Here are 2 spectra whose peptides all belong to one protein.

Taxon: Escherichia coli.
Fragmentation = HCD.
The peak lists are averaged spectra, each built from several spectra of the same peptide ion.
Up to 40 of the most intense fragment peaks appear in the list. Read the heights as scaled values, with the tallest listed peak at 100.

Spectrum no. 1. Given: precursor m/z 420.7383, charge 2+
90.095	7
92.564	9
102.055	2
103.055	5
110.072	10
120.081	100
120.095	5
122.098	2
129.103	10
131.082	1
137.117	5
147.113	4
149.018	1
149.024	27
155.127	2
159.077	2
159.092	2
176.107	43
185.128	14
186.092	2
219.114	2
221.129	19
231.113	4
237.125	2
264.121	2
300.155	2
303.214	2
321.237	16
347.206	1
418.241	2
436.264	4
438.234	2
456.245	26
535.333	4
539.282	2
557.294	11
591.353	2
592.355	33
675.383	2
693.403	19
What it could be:
* FTGVDR[+10.0083]K[+8.0142]	secure
Explained peaks: 155.13 y1 | 321.24 y2 | 436.26 y3 | 535.33 y4 | 592.36 y5 | 693.40 y6 | 347.21 y6++ | 137.12 y1-H2O | 231.11 b2-H2O | 221.13 a2 | 131.08 int. TG-CO | 159.08 int. TG | 438.23 int. GVDR[+10.0083] | 120.08 imm(F)

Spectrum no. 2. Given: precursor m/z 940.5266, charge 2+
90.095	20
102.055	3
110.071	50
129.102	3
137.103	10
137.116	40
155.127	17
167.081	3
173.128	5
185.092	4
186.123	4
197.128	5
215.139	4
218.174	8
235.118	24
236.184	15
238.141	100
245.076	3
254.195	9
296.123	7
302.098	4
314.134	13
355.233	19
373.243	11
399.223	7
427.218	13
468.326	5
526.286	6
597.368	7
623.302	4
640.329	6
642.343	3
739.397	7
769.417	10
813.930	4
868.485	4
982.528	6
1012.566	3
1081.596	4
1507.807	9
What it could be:
* VK[+8.0142]HPSEIVNVGDEITVK[+8.0142]	secure
Explained peaks: 155.13 y1 | 254.20 y2 | 468.33 y4 | 597.37 y5 | 769.42 y7 | 868.49 y8 | 982.53 y9 | 1081.60 y10 | 1507.81 y14 | 236.18 b2 | 373.24 b3 | 1012.57 b9 | 642.34 b12++ | 813.93 b15++ | 137.12 y1-H2O | 218.17 b2-H2O | 296.12 int. PSE-H2O | 302.10 int. GDE | 314.13 int. PSE | 427.22 int. PSEI | 526.29 int. PSEIV | 640.33 int. PSEIVN | 102.06 imm(E) | 110.07 imm(H)

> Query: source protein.
Small ribosomal subunit protein bS1 (rpsA, P0AG67).

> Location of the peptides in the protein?
VKHPSEIVNVGDEITVK (228-244), FTGVDRK (505-511).

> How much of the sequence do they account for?
24 of its 557 residues (4%).